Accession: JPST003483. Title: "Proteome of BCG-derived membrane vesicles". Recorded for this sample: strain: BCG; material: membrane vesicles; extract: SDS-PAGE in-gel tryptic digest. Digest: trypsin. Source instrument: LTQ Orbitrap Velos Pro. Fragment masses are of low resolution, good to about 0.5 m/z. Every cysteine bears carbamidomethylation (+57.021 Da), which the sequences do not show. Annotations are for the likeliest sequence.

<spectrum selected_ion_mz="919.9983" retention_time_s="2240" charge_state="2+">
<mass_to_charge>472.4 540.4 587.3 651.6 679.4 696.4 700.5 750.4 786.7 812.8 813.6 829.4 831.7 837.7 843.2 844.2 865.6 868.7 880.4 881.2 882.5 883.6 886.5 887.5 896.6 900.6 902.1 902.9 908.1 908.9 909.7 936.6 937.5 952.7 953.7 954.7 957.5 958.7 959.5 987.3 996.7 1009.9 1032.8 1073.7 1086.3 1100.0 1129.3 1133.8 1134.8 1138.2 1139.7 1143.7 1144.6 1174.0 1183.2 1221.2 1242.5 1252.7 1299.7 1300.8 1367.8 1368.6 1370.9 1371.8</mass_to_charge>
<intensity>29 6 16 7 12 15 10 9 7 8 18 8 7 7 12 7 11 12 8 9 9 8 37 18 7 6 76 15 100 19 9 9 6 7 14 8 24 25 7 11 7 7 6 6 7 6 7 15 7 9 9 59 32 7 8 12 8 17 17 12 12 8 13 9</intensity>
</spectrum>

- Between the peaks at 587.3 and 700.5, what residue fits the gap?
  Spacing 113.2 -> leucine or isoleucine (L/I), residue mass 113.1.

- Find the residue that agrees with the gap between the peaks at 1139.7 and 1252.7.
  The gap equals 113.0 and corresponds to leucine or isoleucine (L/I), which has a residue mass of 113.1.

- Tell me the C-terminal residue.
  R = arginine.

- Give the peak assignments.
  y4 472.4 | y5 587.3 | y6 700.5 | y7 829.4 | y8 886.5 | y9 957.5 | y10 1143.7 | y11 1242.5 | y12 1299.7 | y13 1370.9 | b6 540.4 | b8 696.4 | b9 882.5 | b10 953.7 | b12 1139.7 | b13 1252.7 | b14 1367.8 | b8-NH3 679.4 | b9-NH3 865.6 | b10-NH3 936.6 | y8 iso1 887.5 | b10-NH3 iso1 937.5 | b10 iso1 954.7 | y10 iso1 1144.6 | y12 iso1 1300.8 | b14 iso1 1368.6 | y13 iso1 1371.8

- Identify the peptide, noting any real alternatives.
  AVINAAGVWAGEIDPSLR
Conf.: 0.99

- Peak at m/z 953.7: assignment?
  The annotation at m/z 953.7 is b10, which stands for the first 10 residues (AVINAAGVWA), charge 1+.